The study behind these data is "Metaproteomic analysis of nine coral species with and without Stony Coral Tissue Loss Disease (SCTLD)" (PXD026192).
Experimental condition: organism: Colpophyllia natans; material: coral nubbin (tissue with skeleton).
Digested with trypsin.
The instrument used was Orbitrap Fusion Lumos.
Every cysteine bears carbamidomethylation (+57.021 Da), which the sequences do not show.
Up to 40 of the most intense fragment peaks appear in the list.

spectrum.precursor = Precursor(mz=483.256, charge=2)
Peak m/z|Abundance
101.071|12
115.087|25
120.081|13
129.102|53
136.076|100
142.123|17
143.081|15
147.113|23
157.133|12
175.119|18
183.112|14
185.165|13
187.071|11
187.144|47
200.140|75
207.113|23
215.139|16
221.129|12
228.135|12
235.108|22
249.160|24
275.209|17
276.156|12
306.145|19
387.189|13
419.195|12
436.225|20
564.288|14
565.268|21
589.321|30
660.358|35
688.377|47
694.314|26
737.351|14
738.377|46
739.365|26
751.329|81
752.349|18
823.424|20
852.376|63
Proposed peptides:
#1 AAYAAIEEK: 0.99
Modified residues: none | Calculated monoisotopic mass: 964.4866 Da | Matched intensity: 32% | Bond coverage: 5 of 8 | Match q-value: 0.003 | Termini: one end was not made by the enzyme | Order not fixed by the main ion series: A5-E7
Matched peaks:
y1	147.113
y2	276.156
y5	589.321
y6	660.358
y7	823.424
b2	143.081
b3	306.145
y1-H2O	129.102
y3-H2O	387.189
a2	115.087
imm Y	136.076